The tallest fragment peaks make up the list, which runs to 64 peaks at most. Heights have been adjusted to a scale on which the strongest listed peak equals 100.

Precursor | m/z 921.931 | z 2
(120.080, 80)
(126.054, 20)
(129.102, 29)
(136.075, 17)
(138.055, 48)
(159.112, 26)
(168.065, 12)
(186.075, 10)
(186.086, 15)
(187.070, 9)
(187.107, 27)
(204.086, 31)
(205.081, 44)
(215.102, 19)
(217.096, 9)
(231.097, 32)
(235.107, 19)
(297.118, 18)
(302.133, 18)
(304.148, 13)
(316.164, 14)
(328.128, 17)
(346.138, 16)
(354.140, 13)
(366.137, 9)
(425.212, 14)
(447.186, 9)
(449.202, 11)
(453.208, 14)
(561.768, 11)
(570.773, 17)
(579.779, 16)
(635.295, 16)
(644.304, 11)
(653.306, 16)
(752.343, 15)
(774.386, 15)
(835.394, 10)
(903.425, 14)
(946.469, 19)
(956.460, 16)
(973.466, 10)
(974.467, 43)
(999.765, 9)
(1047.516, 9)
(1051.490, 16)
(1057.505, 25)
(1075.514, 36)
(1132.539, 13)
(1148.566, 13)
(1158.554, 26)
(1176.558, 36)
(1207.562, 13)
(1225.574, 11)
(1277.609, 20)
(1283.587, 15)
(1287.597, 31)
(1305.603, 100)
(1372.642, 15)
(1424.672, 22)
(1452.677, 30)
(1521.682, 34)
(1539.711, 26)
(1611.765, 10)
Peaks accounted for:
y2 +DA: 205.081
y3 +V: 304.148
y11: 1225.574
y12 +F: 1372.642
b2 +EG: 187.070
b7: 774.386
b8 +E: 903.425
b9 +A: 974.467
b10 +T: 1075.514
b11 +T: 1176.558
b12 +E: 1305.603
b12++: 653.306
b13 +F: 1452.677
b14 +S: 1539.711
y11-H2O: 1207.562
b3-H2O: 297.118
b4-H2O: 354.140
b5-H2O: 453.208
b9-H2O: 956.460
b10-H2O: 1057.505
b11-H2O: 1158.554
b11-H2O++: 579.779
b12-H2O: 1287.597
b12-H2O++: 644.304
b14-H2O: 1521.682
a9: 946.469
a10: 1047.516
a11: 1148.566
a12: 1277.609
a13: 1424.672
internal SV-CO: 159.112
internal GQ: 186.086
internal SV: 187.107
internal VD: 215.102
internal FS-H2O: 217.096
internal TE: 231.097
internal FS: 235.107
internal EAT: 302.133
internal FSVD: 449.202
F immonium: 120.080
Leading candidate: EGQGVFREATTEFSVDA
Conf.: 99%
Other possibilities: none
Mods: none; Monoisotopic mass: 1841.8432 Da; Share of listed intensity explained: 72%; Neutral mass: 1841.847 Da; Order not shown by the fragments: E1-G2, Q3-V5, D16-A17

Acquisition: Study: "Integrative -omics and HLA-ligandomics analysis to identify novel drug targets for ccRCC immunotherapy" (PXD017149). The sample originates from Homo sapiens. Recorded for this sample: material: tumor tissue; clinical group: clear cell renal cell carcinoma; extract: HLA class II peptides (Tü39 and L243 immunoprecipitation). Which protease was used? None; the peptides were measured undigested. Spectra were recorded on LTQ Orbitrap using HCD fragmentation.